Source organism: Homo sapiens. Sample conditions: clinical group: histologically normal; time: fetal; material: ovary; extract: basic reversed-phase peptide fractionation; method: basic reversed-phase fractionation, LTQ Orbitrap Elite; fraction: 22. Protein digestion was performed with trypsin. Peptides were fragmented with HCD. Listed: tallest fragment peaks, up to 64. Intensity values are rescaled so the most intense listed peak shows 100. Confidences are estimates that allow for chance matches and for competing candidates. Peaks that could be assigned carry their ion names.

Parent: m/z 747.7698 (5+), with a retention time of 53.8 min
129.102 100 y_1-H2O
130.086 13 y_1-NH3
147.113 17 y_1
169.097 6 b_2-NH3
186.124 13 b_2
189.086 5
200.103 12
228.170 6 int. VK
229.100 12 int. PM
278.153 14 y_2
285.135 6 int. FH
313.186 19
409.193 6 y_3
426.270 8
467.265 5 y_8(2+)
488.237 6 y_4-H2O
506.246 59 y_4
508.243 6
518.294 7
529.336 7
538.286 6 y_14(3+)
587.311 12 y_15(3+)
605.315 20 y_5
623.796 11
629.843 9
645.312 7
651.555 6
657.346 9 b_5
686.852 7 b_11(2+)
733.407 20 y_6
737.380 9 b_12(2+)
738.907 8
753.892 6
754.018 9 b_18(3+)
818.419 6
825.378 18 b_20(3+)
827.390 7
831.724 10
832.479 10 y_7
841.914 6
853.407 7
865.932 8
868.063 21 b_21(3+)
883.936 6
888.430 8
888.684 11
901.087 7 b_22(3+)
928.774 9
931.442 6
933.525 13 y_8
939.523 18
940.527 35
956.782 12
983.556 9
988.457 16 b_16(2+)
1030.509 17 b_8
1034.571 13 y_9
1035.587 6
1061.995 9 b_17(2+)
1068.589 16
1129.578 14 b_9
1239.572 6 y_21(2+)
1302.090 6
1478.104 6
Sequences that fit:
* GKWERPFEVKDTEEEDFHVDQVTTVKVPMMK: near certain
Mods: none
Elemental formula: C166H256N42O52S2
Error: +0.2 ppm
Matched intensity: 62%
Backbone bonds with an ion: 21 of 30
Protein: Alpha-1-antitrypsin (SERPINA1, P01009)